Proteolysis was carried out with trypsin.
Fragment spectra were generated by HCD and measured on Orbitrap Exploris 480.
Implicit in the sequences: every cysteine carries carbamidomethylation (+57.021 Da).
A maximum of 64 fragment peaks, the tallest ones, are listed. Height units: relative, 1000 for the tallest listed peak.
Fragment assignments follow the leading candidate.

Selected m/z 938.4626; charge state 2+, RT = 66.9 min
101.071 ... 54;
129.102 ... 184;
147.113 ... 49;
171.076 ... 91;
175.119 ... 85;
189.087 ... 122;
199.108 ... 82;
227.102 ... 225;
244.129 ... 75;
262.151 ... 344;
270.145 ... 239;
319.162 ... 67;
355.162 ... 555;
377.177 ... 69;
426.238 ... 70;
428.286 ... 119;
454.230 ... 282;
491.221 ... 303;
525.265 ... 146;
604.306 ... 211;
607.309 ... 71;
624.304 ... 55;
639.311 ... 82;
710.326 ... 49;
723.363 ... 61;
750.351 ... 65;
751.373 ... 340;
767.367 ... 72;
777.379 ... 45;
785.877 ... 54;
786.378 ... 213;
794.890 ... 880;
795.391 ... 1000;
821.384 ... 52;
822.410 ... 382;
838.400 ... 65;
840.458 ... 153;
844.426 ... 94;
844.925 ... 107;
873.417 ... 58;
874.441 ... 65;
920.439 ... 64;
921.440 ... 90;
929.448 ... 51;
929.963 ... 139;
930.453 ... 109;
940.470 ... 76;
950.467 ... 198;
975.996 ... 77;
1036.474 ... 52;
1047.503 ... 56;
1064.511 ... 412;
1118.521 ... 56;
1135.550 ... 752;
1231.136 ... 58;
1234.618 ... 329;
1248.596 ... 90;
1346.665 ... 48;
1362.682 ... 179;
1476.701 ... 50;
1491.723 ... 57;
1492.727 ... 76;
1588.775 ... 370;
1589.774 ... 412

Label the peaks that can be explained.
101.07 [imm(Q)] | 171.08 [b2-H2O] | 175.12 [y1] | 189.09 [b2] | 199.11 [internal PE-CO] | 227.10 [internal PE] | 262.15 [y2] | 270.15 [b3-H2O] | 355.16 [internal PEQ] | 377.18 [y3] | 454.23 [internal VPEQ] | 491.22 [y4] | 525.27 [internal PEQVA] | 604.31 [y5] | 624.30 [b6-H2O] | 639.31 [internal PEQVAN] | 723.36 [b7-H2O] | 751.37 [y6] | 785.88 [y14-H2O++] | 786.38 [y14-NH3++] | 794.89 [y14++] | 795.39 [b8-NH3] | 822.41 [y7] | 844.43 [y15++] | 844.93 [y15++ M+1] | 950.47 [y8] | 1064.51 [y9] | 1118.52 [y10-NH3] | 1135.55 [y10] | 1234.62 [y11] | 1362.68 [y12] | 1491.72 [y13] | 1492.73 [y13 M+1] | 1588.78 [y14] | 1589.77 [y14 M+1]

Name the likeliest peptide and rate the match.
STVPEQVANQAFINDSR, probability 0.99

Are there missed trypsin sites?
No.

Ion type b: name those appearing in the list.
b2.

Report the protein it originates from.
AhpC/TSA family protein (DWW10_19195, A0A412XX80, Bacteroides intestinalis), residues 115 to 131; the same sequence is also encoded elsewhere (other genes: 5).